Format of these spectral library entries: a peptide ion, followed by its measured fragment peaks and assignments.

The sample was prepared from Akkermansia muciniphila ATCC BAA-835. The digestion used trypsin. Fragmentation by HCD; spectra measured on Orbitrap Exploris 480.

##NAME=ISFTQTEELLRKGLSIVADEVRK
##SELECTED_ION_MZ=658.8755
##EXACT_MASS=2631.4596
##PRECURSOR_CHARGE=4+
#m/z	relative abundance	assignment
104.053	145
120.081	837	immonium F
129.103	292	y1-H2O
173.129	452	a2
201.123	410	b2
207.113	228
230.113	179	internal TQ
233.165	546
261.160	746
330.183	161	b3-H2O
364.670	139
500.242	172
531.324	176	y4
646.353	271	y5
652.376	138	y17 3+
686.065	243	y18 3+
717.390	509	y6
722.753	148
723.079	405
728.745	335	y19 3+
729.433	257
753.369	264
753.688	427
756.423	178
762.434	754	y20 3+
785.357	153
803.875	210
811.460	858	y21 3+
816.455	369	y7
834.481	233
834.801	347
840.474	999	y22 3+
872.373	228
888.924	170
889.438	145
913.546	178	y16 2+
978.072	254	y17 2+
1028.596	506	y18 2+
1081.013	165
1092.627	172	y19 2+
Assignment confidence: 0.99

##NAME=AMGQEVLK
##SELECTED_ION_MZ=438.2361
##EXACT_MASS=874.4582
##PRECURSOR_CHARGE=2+
#m/z	relative abundance	assignment
104.053	96	immonium M
110.071	19
127.086	669
129.102	124	y1-H2O
130.086	44	y1-NH3
147.113	123	y1
175.090	504	a2
175.120	22
186.088	68	internal GQ
186.123	57
187.071	35
203.085	91	b2
204.134	311
207.113	97
217.137	33
235.108	36
260.197	93	y2
315.130	156	internal GQE
316.110	30
351.204	53
359.265	64	y3
385.185	29
386.204	31
397.170	20
402.717	42	y7 2+
414.197	112	internal GQEV
460.233	103
482.258	25
488.307	62	y4
499.288	25
527.285	35
559.313	21
599.342	21	y5-NH3
616.367	46	y5
629.415	26
630.413	51
648.383	38
656.362	26	y6-NH3
673.387	999	y6
804.427	124	y7
Assignment confidence: 0.99